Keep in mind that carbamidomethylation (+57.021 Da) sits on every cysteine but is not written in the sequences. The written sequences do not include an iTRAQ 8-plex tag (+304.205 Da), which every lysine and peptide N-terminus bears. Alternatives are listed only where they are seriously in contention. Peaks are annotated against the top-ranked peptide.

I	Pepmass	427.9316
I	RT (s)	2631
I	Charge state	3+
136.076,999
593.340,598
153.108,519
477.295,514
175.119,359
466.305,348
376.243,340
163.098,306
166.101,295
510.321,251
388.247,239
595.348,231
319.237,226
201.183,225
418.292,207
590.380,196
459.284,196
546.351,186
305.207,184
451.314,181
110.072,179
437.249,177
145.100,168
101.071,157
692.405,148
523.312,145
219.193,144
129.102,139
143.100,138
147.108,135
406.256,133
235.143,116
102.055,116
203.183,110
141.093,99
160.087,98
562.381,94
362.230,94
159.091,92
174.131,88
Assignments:
136.08,immonium Y
175.12,y1
406.26,b1
437.25,y3
459.28,b2-H2O
477.30,b2
562.38,a3
590.38,b3
593.34,y5
692.41,y6
Peptide call: TALVGVYVR
Confidence in the match: very high, 99%
Other candidates: none
Bond coverage: 6 of 8; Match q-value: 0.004; Order taken from the database: G5-V6, Y7-V8

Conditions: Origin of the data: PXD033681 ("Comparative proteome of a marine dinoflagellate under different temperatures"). Species sampled: Prorocentrum donghaiense. Recorded for this sample: material: cells; medium: K medium in filtered seawater (30 psu); itraq mix: 19, 22, 25 and 28 °C, two biological replicates each. Protein cleavage by trypsin. The instrument in this experiment was Q Exactive; ions were fragmented by HCD.